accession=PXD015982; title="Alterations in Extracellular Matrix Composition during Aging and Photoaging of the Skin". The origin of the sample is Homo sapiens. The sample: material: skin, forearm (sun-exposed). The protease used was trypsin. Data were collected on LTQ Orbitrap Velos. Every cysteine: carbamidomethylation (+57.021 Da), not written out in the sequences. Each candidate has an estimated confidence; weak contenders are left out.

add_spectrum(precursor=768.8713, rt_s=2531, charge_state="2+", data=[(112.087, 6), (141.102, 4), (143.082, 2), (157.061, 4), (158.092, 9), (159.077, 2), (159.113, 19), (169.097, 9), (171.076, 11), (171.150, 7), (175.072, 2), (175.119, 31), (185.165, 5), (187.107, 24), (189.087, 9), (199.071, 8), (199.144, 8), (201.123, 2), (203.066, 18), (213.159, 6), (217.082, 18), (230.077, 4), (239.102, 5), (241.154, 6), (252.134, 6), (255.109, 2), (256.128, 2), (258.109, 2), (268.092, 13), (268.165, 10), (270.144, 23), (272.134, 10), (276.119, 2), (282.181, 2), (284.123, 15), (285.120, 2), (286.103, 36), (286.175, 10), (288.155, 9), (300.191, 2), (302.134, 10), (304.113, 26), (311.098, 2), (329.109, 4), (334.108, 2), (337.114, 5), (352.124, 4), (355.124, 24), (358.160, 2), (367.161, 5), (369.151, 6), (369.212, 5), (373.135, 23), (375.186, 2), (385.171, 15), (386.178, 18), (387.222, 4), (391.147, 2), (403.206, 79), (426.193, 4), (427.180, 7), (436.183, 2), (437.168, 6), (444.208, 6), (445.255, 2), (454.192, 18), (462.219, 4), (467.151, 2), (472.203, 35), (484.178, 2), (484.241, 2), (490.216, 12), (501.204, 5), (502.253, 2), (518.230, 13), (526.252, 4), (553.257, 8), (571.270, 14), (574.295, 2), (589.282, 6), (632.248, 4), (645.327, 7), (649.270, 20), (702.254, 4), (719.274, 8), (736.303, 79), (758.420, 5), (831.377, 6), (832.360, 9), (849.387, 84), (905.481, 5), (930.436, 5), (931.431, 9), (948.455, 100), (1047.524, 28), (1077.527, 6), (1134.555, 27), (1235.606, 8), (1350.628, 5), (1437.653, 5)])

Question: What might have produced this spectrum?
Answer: VSDTSVVLSMDNNR (high, 99%)

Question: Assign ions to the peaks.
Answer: 175.119 (y1), 403.206 (y3), 518.230 (y4), 649.270 (y5), 736.303 (y6), 849.387 (y7), 948.455 (y8), 1047.524 (y9), 1235.606 (y11), 1350.628 (y12), 1437.653 (y13), 187.107 (b2), 302.134 (b3), 490.216 (b5), 589.282 (b6), 158.092 (y1-NH3), 272.134 (y2-NH3), 386.178 (y3-NH3), 501.204 (y4-NH3), 632.248 (y5-NH3), 719.274 (y6-NH3), 831.377 (y7-H2O), 832.360 (y7-NH3), 930.436 (y8-H2O), 931.431 (y8-NH3), 169.097 (b2-H2O), 284.123 (b3-H2O), 385.171 (b4-H2O), 472.203 (b5-H2O), 571.270 (b6-H2O), 159.113 (a2), 462.219 (a5), 171.076 (internal TS-H2O), 171.150 (internal VV-CO), 175.072 (internal SD-CO), 185.165 (internal VL-CO), 189.087 (internal TS), 199.071 (internal DT-H2O), 199.144 (internal VV), 201.123 (internal LS), 203.066 (internal SD), 213.159 (internal VL), 217.082 (internal DT), 230.077 (internal DN), 268.165 (internal SVV-H2O), 270.144 (internal TSV-H2O), 282.181 (internal VLS-H2O), 286.103 (internal SDT-H2O), 286.175 (internal SVV), 288.155 (internal TSV), 300.191 (internal VLS), 304.113 (internal SDT), 334.108 (internal SMD), 387.222 (internal TSVV), 391.147 (internal SDTS), 112.087 (R-NH3 immonium)

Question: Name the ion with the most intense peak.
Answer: m/z 948.455: y8, the last 8 residues (VLSMDNNR), charge 1+.

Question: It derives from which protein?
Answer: Keratin, type II cytoskeletal 5 (KRT5, P13647), residues 318 to 331 (not unique: other genes encoding it, 1).

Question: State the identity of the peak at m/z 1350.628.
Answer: The m/z 1350.628 peak is y12, meaning the last 12 residues (DTSVVLSMDNNR), charge 1+.

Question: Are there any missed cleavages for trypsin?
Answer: No site was missed.